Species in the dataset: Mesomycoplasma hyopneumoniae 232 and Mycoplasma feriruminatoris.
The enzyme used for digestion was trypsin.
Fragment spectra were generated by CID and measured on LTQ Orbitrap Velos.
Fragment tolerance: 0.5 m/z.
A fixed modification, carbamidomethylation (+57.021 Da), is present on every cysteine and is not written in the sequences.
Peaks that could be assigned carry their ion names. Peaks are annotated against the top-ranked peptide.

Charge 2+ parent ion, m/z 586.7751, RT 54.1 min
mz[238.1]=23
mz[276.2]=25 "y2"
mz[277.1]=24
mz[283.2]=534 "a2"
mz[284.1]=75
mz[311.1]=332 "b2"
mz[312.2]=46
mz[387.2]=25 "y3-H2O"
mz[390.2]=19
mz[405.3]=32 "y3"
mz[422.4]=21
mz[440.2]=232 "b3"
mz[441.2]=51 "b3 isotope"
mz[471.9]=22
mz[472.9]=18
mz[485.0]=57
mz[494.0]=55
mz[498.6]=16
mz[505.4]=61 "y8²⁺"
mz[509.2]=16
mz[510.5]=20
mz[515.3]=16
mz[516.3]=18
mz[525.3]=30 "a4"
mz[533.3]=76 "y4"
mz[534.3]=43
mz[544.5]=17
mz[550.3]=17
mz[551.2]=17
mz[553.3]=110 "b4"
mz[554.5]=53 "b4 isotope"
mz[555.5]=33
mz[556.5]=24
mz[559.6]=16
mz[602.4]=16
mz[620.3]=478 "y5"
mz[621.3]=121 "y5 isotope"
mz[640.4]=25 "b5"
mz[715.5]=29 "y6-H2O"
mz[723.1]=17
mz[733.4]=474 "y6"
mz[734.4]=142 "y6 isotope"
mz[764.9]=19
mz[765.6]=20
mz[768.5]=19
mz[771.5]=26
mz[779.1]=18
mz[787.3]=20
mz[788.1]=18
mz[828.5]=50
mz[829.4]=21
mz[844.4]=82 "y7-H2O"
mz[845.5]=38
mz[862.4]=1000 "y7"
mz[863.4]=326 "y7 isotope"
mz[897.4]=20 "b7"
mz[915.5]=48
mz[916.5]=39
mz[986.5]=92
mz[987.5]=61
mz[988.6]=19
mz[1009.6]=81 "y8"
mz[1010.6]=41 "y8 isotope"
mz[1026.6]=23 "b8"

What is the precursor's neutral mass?
Multiplying (m/z − 1.00728) by 2 gives a neutral mass of 1171.536 Da.

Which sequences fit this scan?
YFELSQEEK
Estimated confidence: 99%
Other contenders: none

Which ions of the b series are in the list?
b2, b3, b4, b5, b7 and b8.

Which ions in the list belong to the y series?
y2, y3, y4, y5, y6, y7 and y8.